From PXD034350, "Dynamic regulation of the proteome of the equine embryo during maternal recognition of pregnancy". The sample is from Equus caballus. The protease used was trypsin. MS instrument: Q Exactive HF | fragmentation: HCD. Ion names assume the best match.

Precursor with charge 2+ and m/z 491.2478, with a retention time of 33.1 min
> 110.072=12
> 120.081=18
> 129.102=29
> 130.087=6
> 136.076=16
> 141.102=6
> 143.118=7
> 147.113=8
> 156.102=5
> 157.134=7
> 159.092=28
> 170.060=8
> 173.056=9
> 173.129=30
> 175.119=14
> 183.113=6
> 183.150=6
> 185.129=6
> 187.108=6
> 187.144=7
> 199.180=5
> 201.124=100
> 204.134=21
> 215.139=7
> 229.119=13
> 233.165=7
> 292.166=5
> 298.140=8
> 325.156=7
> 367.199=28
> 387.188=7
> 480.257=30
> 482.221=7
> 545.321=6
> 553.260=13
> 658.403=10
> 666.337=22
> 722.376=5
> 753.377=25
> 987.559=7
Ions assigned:
129.102: y1-H2O
130.087: y1-NH3
136.076: imm Y
147.113: y1
201.124: a2
229.119: b2
292.166: y2-H2O
298.140: b3-H2O
482.221: y3
553.260: y4
666.337: y5
753.377: y6
Rank 1: DISLAD[Carbamidomethyl]YK, 55% / DISLADYK[Carbamidomethyl], 5% / something unlisted, 40%
The peaks do not settle the modification site.
Measured neutral mass: 980.481 Da